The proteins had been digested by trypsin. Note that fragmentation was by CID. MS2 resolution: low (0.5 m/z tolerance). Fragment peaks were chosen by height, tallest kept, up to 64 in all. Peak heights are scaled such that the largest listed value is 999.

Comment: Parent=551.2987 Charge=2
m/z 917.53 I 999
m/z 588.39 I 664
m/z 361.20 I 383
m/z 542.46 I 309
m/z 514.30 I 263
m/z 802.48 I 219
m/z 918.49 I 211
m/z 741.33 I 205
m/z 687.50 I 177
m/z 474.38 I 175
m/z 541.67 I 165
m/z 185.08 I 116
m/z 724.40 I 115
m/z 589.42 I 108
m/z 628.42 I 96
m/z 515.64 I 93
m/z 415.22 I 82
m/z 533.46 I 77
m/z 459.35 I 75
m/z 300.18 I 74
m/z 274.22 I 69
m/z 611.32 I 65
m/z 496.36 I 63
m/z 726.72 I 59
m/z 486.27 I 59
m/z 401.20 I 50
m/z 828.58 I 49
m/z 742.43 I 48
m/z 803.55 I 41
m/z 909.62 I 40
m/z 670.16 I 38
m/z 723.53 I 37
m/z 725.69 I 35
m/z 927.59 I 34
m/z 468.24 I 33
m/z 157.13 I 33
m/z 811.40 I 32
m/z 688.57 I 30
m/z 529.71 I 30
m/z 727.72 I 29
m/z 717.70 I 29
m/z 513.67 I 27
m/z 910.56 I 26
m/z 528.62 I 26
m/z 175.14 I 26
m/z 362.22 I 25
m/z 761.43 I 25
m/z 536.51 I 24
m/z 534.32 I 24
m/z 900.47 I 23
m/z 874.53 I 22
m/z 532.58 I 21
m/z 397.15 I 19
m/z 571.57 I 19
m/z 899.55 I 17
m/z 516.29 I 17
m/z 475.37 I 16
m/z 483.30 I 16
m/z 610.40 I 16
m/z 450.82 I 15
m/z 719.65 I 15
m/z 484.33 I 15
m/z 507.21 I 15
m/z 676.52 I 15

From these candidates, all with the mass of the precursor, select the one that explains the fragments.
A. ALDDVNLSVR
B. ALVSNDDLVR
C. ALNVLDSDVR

A fits best.

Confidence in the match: firm, 99%
Ions assigned: 175.14 [y1], 274.22 [y2], 361.20 [y3], 474.38 [y4], 588.39 [y5], 687.50 [y6], 802.48 [y7], 917.53 [y8], 459.35 [y8^2+], 185.08 [b2], 300.18 [b3], 415.22 [b4], 514.30 [b5], 628.42 [b6], 741.33 [b7], 828.58 [b8], 927.59 [b9], 900.47 [y8-NH3], 496.36 [b5-H2O], 611.32 [b6-NH3], 723.53 [b7-H2O], 724.40 [b7-NH3], 811.40 [b8-NH3], 909.62 [b9-H2O], 486.27 [a5], 542.46 [precursor-H2O^2+], 362.22 [y3 iso1], 475.37 [y4 iso1], 589.42 [y5 iso1], 688.57 [y6 iso1], 742.43 [b7 iso1], 803.55 [y7 iso1], 918.49 [y8 iso1]